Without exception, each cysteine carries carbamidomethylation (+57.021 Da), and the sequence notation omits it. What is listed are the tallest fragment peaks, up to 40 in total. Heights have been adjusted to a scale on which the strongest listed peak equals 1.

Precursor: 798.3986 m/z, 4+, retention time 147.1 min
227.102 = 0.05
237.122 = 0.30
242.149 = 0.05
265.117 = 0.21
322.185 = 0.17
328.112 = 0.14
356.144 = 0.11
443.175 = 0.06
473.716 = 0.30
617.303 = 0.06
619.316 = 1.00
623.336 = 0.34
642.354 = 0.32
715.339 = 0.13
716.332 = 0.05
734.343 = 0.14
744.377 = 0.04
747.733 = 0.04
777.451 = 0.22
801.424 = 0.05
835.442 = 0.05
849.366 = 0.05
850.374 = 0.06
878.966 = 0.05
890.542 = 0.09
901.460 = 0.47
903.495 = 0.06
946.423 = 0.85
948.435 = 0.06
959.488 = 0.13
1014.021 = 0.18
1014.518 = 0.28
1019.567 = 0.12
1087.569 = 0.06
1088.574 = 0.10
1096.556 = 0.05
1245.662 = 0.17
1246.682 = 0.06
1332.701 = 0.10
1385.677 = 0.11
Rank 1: AETALRPGYKPGQIGFDPAGFAPDDPAEFR (high)
Mods: none | Theoretical neutral mass: 3189.5520 Da | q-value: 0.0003 | Precursor neutral mass: 3189.565 Da | Stretches of unproven order: A1-R6, P7-Y9, K10-D17, P18-G20, F21-A22, P26-E28, F29-R30
Matched peaks: internal QI 242.149, y2 322.185, internal PDD 328.112, y8^2+ 473.716, y5 619.316, b6 642.354, y6-H2O 716.332, y6 734.343, y7 849.366, b17^2+ 901.460, y8 946.423, b9 959.488, b20^2+ 1014.021, b20^2+ M+1 1014.518

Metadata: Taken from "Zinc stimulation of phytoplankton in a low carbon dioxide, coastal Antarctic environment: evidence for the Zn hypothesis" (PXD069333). Conditions of this sample: organism: marine phytoplankton community (marine metagenome); material: seawater particulate biomass on GFF filter; setting: coastal Antarctic surface ocean, shipboard incubation. Proteins were proteolysed with trypsin. Run on Orbitrap Fusion.